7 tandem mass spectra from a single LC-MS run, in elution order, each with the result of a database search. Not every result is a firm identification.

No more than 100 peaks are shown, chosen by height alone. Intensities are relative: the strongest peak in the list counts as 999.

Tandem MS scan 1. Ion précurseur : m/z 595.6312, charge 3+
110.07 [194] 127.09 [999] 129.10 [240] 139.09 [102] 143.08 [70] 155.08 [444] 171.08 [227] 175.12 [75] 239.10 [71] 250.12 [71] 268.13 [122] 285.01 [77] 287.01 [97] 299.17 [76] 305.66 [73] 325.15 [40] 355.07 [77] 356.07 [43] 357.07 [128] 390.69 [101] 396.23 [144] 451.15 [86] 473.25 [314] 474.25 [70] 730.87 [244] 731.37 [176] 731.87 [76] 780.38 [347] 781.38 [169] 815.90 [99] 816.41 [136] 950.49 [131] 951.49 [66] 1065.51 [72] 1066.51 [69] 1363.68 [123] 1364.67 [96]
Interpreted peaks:
m/z 175.12: y1 +R
m/z 473.25: y4 +P[Oxidation]GQ
m/z 305.66: y5^2+ +H
m/z 780.38: y7 +P[Oxidation]G
m/z 390.69: y7^2+
m/z 950.49: y9 +GL
m/z 1065.51: y10 +D
m/z 1363.68: y13 +P[Oxidation]GK
m/z 730.87: y14^2+ +P
m/z 815.90: y16^2+ +P[Oxidation]G
m/z 155.08: b2 +GP
m/z 268.13: b3 +P[Oxidation]
m/z 325.15: b4 +G
m/z 250.12: b3-H2O
m/z 127.09: a2
m/z 143.08: internal P[Oxidation]G-CO
m/z 171.08: internal P[Oxidation]G
m/z 299.17: internal P[Oxidation]GK
m/z 396.23: internal PP[Oxidation]GK
m/z 110.07: imm(H)
m/z 474.25: y4 iso1
m/z 731.37: y14^2+ iso1
m/z 731.87: y14^2+ iso2
m/z 781.38: y7 iso1
m/z 816.41: y16^2+ iso1
m/z 951.49: y9 iso1
m/z 1066.51: y10 iso1
ID: GPP[Oxidation]GPP[Oxidation]GKDGLP[Oxidation]GHP[Oxidation]GQR, 0.70

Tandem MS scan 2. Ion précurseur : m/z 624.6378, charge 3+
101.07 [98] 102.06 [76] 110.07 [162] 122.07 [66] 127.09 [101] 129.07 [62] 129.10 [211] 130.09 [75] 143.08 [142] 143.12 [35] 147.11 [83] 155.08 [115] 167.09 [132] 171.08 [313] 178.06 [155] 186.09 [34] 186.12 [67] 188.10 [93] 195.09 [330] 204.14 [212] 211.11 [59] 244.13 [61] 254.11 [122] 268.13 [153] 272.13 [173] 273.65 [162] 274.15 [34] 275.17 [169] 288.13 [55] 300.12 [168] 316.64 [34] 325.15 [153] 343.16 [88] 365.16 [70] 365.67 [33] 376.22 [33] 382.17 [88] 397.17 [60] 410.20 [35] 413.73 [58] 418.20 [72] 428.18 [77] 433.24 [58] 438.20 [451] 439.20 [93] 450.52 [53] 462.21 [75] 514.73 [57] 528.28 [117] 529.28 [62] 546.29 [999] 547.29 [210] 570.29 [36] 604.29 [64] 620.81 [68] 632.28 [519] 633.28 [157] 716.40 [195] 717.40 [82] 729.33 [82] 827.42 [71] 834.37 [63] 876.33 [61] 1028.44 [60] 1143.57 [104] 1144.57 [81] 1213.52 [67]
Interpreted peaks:
m/z 147.11: y1 +K
m/z 204.14: y2 +G
m/z 275.17: y3 +A
m/z 376.22: y4 +T
m/z 433.24: y5 +G
m/z 546.29: y6 +P[Oxidation]
m/z 273.65: y6^2+
m/z 716.40: y8 +GL
m/z 1143.57: y12
m/z 620.81: y13^2+ +P
m/z 195.09: b2 +GH
m/z 365.16: b4 +P[Oxidation]G
m/z 462.21: b5 +P
m/z 288.13: b6^2+ +P[Oxidation]
m/z 632.28: b7 +G
m/z 316.64: b7^2+
m/z 729.33: b8 +P
m/z 1028.44: b11 +P[Oxidation]GE
m/z 514.73: b11^2+
m/z 1213.52: b13 +QG
m/z 129.10: y1-H2O
m/z 130.09: y1-NH3
m/z 186.12: y2-H2O
m/z 528.28: y6-H2O
m/z 827.42: y9-NH3
m/z 413.73: y9-H2O^2+
m/z 167.09: a2
m/z 604.29: a7
m/z 127.09: internal GP-CO
m/z 129.07: internal AG
m/z 143.08: internal P[Oxidation]G-CO
m/z 155.08: internal GP
m/z 171.08: internal P[Oxidation]G
m/z 186.09: internal QG
m/z 211.11: internal PP[Oxidation]
m/z 254.11: internal P[Oxidation]GT-H2O
m/z 268.13: internal P[Oxidation]GP
m/z 272.13: internal P[Oxidation]GT
m/z 300.12: internal P[Oxidation]GE
m/z 325.15: internal GPP[Oxidation]G
m/z 343.16: internal P[Oxidation]GTA
m/z 397.17: internal PP[Oxidation]GE
m/z 428.18: internal P[Oxidation]GEQ
m/z 438.20: internal P[Oxidation]GPP[Oxidation]G
m/z 101.07: imm(Q)
m/z 102.06: imm(E)
m/z 110.07: imm(H)
m/z 274.15: y6^2+ iso1
m/z 439.20: internal P[Oxidation]GPP[Oxidation]G iso1
m/z 529.28: y6-H2O iso1
m/z 547.29: y6 iso1
m/z 633.28: b7 iso1
m/z 717.40: y8 iso1
m/z 1144.57: y12 iso1
ID: GHP[Oxidation]GPP[Oxidation]GPP[Oxidation]GEQGLP[Oxidation]GTAGK, 0.70

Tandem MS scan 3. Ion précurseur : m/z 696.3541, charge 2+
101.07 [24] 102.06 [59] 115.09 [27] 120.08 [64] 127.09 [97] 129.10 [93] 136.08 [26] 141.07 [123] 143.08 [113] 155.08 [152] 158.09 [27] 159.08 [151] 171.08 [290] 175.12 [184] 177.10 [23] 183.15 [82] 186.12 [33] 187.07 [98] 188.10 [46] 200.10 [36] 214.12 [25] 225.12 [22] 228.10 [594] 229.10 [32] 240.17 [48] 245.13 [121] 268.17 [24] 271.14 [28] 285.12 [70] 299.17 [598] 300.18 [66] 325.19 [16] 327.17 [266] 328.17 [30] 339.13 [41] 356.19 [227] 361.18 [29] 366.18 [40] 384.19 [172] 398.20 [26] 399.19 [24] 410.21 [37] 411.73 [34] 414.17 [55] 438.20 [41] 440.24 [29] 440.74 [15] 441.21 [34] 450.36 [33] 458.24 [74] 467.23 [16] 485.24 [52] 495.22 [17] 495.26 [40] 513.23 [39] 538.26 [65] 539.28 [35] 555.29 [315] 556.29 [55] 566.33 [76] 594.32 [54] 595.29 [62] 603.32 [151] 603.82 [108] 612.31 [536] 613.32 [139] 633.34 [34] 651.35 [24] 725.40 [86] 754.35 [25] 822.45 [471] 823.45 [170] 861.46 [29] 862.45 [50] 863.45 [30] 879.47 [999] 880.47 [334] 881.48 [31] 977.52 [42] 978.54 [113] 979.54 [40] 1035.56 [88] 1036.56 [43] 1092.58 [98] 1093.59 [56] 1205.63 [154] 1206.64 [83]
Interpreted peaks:
m/z 175.12: y1 +R
m/z 361.18: y3 +GE
m/z 458.24: y4 +P
m/z 555.29: y5 +P
m/z 612.31: y6 +G
m/z 725.40: y7 +I
m/z 822.45: y8 +P
m/z 411.73: y8^2+
m/z 879.47: y9 +G
m/z 440.24: y9^2+
m/z 978.54: y10 +V
m/z 1035.56: y11 +G
m/z 1092.58: y12 +G
m/z 1205.63: y13 +P[Oxidation]
m/z 603.32: y13^2+
m/z 187.07: b2 +GE
m/z 414.17: b5 +P[Oxidation]GG
m/z 513.23: b6 +V
m/z 158.09: y1-NH3
m/z 441.21: y4-NH3
m/z 538.26: y5-NH3
m/z 595.29: y6-NH3
m/z 861.46: y9-H2O
m/z 862.45: y9-NH3
m/z 339.13: b4-H2O
m/z 495.22: b6-H2O
m/z 159.08: a2
m/z 485.24: a6
m/z 127.09: internal GP-CO
m/z 143.08: internal P[Oxidation]G-CO
m/z 155.08: internal GP
m/z 171.08: internal P[Oxidation]G
m/z 214.12: internal GGV
m/z 228.10: internal P[Oxidation]GG
m/z 268.17: internal GPI
m/z 271.14: internal GGVG
m/z 325.19: internal GPIG
m/z 327.17: internal P[Oxidation]GGV
m/z 384.19: internal P[Oxidation]GGVG
m/z 102.06: imm(E)
m/z 229.10: internal P[Oxidation]GG iso1
m/z 328.17: internal P[Oxidation]GGV iso1
m/z 440.74: y9^2+ iso1
m/z 556.29: y5 iso1
m/z 603.82: y13^2+ iso1
m/z 613.32: y6 iso1
m/z 823.45: y8 iso1
m/z 863.45: y9-NH3 iso1
m/z 880.47: y9 iso1
m/z 881.48: y9 iso2
m/z 979.54: y10 iso1
m/z 1036.56: y11 iso1
m/z 1093.59: y12 iso1
m/z 1206.64: y13 iso1
ID: GEP[Oxidation]GGVGPIGPPGER, 0.90
Modifications: oxidation on P3
Monoisotopic mass: 1390.6841 Da

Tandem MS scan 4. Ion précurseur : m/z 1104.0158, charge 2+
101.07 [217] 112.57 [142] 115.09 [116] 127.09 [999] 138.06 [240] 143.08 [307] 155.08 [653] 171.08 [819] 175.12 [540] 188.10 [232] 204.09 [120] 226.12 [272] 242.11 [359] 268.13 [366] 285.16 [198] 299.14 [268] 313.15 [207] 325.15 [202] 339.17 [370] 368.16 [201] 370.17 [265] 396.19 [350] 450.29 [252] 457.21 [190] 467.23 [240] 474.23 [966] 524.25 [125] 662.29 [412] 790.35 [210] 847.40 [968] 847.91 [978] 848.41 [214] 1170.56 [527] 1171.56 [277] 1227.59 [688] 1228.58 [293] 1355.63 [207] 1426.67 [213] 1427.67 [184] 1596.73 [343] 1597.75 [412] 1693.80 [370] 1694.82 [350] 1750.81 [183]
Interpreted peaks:
m/z 175.12: y1 +R
m/z 474.23: y4 +P[Oxidation]GE
m/z 662.29: y6 +GM
m/z 790.35: y7 +Q
m/z 1170.56: y11
m/z 1227.59: y12 +G
m/z 1355.63: y13 +Q
m/z 1426.67: y14 +A
m/z 1596.73: y16 +P[Oxidation]G
m/z 1693.80: y17 +P
m/z 847.40: y17^2+
m/z 1750.81: y18 +G
m/z 457.21: b6
m/z 368.16: b5-H2O
m/z 101.07: a2
m/z 188.10: a3
m/z 127.09: internal GP-CO
m/z 143.08: internal GP[Oxidation]-CO
m/z 155.08: internal GP
m/z 171.08: internal GP[Oxidation]
m/z 226.12: internal AGP
m/z 242.11: internal GP[Oxidation]A
m/z 268.13: internal GPP[Oxidation]
m/z 299.14: internal GP[Oxidation]AG
m/z 325.15: internal GPP[Oxidation]G
m/z 339.17: internal P[Oxidation]AGP
m/z 370.17: internal P[Oxidation]GAQ
m/z 396.19: internal QGPP[Oxidation]
m/z 467.23: internal PP[Oxidation]GAQ
m/z 524.25: internal PP[Oxidation]GAQG
m/z 847.91: y17^2+ iso1
m/z 848.41: y17^2+ iso2
m/z 1171.56: y11 iso1
m/z 1228.58: y12 iso1
m/z 1427.67: y14 iso1
m/z 1694.82: y17 iso1
ID: GASGP[Oxidation]AGPP[Oxidation]GAQGPP[Oxidation]GLQGMP[Oxidation]GER, 0.35

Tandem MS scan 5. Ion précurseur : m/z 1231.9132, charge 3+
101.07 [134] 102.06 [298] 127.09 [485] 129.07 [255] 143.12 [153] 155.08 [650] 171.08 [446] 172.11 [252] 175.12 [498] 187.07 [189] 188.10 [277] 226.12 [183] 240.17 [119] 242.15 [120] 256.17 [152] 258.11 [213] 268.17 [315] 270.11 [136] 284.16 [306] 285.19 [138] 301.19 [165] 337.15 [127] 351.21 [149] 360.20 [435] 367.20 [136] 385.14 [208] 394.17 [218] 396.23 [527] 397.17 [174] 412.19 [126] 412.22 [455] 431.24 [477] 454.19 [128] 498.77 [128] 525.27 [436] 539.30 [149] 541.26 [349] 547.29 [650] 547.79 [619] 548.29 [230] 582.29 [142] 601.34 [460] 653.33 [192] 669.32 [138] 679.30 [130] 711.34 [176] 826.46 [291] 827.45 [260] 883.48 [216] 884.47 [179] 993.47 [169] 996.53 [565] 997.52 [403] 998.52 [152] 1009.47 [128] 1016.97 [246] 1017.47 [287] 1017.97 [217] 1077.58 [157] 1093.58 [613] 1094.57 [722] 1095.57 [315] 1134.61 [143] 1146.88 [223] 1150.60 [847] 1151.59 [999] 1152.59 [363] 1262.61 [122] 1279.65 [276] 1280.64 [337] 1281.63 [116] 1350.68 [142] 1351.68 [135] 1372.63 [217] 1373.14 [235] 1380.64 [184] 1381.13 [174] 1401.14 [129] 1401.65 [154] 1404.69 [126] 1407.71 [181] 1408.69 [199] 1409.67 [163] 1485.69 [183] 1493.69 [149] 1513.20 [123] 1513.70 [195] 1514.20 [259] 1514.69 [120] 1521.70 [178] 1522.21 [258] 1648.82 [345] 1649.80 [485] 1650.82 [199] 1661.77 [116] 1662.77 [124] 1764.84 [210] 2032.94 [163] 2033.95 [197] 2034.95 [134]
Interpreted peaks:
m/z 175.12: y1 +R
m/z 360.20: y3 +GQ
m/z 431.24: y4 +A
m/z 601.34: y6 +GL
m/z 826.46: y8 +PQ
m/z 883.48: y9 +G
m/z 996.53: y10 +P[Oxidation]
m/z 498.77: y10^2+
m/z 1093.58: y11 +P
m/z 547.29: y11^2+
m/z 1150.60: y12 +G
m/z 1279.65: y13 +E
m/z 1350.68: y14 +A
m/z 1407.71: y15 +G
m/z 1648.82: y18 +GPS
m/z 2032.94: y22
m/z 1016.97: y22^2+
m/z 129.07: b2 +AG
m/z 258.11: b3 +E
m/z 412.19: b5 +PG
m/z 525.27: b6 +L
m/z 653.33: b7 +Q
m/z 1262.61: y13-NH3
m/z 337.15: b4-H2O
m/z 394.17: b5-H2O
m/z 101.07: a2
m/z 226.12: internal GPA
m/z 242.15: internal GLA
m/z 268.17: internal PGL
m/z 270.11: internal PGD
m/z 385.14: internal PGDD
m/z 396.23: internal PGLQ
m/z 397.17: internal EGPP[Oxidation]
m/z 412.22: internal KGEP
m/z 541.26: internal P[Oxidation]P[Oxidation]GEK
m/z 102.06: imm(E)
m/z 997.52: y10 iso1
m/z 998.52: y10 iso2
m/z 1017.47: y22^2+ iso1
m/z 1017.97: y22^2+ iso2
m/z 1351.68: y14 iso1
m/z 2033.95: y22 iso1
m/z 2034.95: y22 iso2
ID: AGEPGLQGPAGP[Oxidation]P[Oxidation]GEKGEPGDDGPSGAEGPP[Oxidation]GPQGLAGQR, 0.50 or AGEP[Oxidation]GLQGPAGPP[Oxidation]GEKGEPGDDGPSGAEGPP[Oxidation]GPQGLAGQR, 0.05 or AGEPGLQGP[Oxidation]AGPP[Oxidation]GEKGEPGDDGPSGAEGPP[Oxidation]GPQGLAGQR, 0.05
The site of the modification is ambiguous.

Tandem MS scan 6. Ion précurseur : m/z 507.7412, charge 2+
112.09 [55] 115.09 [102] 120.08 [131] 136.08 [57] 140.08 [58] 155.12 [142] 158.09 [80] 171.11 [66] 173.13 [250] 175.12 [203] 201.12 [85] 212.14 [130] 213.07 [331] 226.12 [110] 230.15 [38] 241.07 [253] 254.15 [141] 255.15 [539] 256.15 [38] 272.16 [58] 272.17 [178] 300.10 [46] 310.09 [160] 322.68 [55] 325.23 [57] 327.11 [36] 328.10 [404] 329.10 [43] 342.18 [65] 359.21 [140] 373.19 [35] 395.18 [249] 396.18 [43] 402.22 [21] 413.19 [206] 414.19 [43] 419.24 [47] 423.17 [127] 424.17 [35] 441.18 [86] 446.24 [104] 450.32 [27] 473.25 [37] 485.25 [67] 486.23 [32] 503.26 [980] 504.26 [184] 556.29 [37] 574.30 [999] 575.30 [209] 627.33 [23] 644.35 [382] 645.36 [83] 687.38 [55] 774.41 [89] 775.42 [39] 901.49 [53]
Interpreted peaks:
m/z 175.12: y1 +R
m/z 272.17: y2 +P
m/z 359.21: y3 +S
m/z 446.24: y4 +S
m/z 503.26: y5 +G
m/z 574.30: y6 +A
m/z 687.38: y7 +L
m/z 774.41: y8 +S
m/z 241.07: b2 +C[Pyro-carbamidomethyl]P
m/z 328.10: b3 +S
m/z 441.18: b4 +L
m/z 158.09: y1-NH3
m/z 255.15: y2-NH3
m/z 342.18: y3-NH3
m/z 485.25: y5-H2O
m/z 486.23: y5-NH3
m/z 556.29: y6-H2O
m/z 310.09: b3-H2O
m/z 423.17: b4-H2O
m/z 213.07: a2
m/z 300.10: a3
m/z 413.19: a4
m/z 173.13: internal SL-CO
m/z 201.12: internal SL
m/z 254.15: internal SLA-H2O
m/z 272.16: internal SLA
m/z 112.09: imm(R-NH3)
m/z 256.15: y2-NH3 iso1
m/z 329.10: b3 iso1
m/z 414.19: a4 iso1
m/z 424.17: b4-H2O iso1
m/z 504.26: y5 iso1
m/z 575.30: y6 iso1
m/z 775.42: y8 iso1
ID: C[Pyro-carbamidomethyl]PSLAGSSPR, 0.75

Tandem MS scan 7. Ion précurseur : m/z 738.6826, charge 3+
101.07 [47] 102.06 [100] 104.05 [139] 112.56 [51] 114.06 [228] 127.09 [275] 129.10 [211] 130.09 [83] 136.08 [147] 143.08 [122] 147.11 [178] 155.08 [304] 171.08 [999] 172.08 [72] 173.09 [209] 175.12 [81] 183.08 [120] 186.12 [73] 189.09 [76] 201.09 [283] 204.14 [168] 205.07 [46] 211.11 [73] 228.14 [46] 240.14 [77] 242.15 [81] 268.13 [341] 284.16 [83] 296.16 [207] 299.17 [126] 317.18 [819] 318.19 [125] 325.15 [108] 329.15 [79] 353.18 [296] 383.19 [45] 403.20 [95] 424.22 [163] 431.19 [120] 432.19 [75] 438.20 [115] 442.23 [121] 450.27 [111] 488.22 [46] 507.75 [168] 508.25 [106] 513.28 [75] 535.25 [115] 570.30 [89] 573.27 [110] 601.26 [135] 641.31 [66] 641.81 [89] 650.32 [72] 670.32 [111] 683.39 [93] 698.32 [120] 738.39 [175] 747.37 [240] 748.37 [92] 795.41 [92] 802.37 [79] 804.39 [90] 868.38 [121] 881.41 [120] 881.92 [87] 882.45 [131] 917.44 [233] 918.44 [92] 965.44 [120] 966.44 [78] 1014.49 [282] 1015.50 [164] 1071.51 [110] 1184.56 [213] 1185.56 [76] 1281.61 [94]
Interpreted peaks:
m/z 147.11: y1 +K
m/z 204.14: y2 +G
m/z 317.18: y3 +P[Oxidation]
m/z 650.32: y6 +P[Oxidation]GY
m/z 747.37: y7 +P
m/z 804.39: y8 +G
m/z 917.44: y9 +P[Oxidation]
m/z 1014.49: y10 +P
m/z 507.75: y10^2+
m/z 1071.51: y11 +G
m/z 1184.56: y12 +P[Oxidation]
m/z 1281.61: y13 +P
m/z 641.31: y13^2+
m/z 201.09: b2 +EA
m/z 442.23: b5 +LGA
m/z 129.10: y1-H2O
m/z 130.09: y1-NH3
m/z 186.12: y2-H2O
m/z 299.17: y3-H2O
m/z 183.08: b2-H2O
m/z 296.16: b3-H2O
m/z 353.18: b4-H2O
m/z 424.22: b5-H2O
m/z 102.06: a1
m/z 173.09: a2
m/z 127.09: internal GP-CO
m/z 143.08: internal P[Oxidation]G-CO
m/z 155.08: internal GP
m/z 171.08: internal P[Oxidation]G
m/z 205.07: internal GM[Oxidation]
m/z 211.11: internal PP[Oxidation]
m/z 228.14: internal GAV
m/z 242.15: internal ALG
m/z 268.13: internal GPP[Oxidation]
m/z 325.15: internal GPP[Oxidation]G
m/z 431.19: internal PP[Oxidation]GY
m/z 438.20: internal P[Oxidation]GPP[Oxidation]G
m/z 535.25: internal PP[Oxidation]GPP[Oxidation]G
m/z 601.26: internal P[Oxidation]GPP[Oxidation]GY
m/z 104.05: imm(M)
m/z 136.08: imm(Y)
m/z 172.08: internal P[Oxidation]G iso1
m/z 318.19: y3 iso1
m/z 432.19: internal PP[Oxidation]GY iso1
m/z 508.25: y10^2+ iso1
m/z 641.81: y13^2+ iso1
m/z 748.37: y7 iso1
m/z 918.44: y9 iso1
m/z 1015.50: y10 iso1
m/z 1185.56: y12 iso1
ID: EALGAVGM[Oxidation]MGPP[Oxidation]GPP[Oxidation]GPP[Oxidation]GYP[Oxidation]GK, 0.40 or EALGAVGMM[Oxidation]GPP[Oxidation]GPP[Oxidation]GPP[Oxidation]GYP[Oxidation]GK, 0.30
The site of the modification is ambiguous.

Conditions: The specimen is from Homo sapiens. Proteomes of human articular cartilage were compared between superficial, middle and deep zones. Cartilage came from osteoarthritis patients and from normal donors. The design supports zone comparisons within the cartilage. Experimental condition: material: articular cartilage; extract: deep zone. Digestion: trypsin. Acquisition instrument: Q Exactive.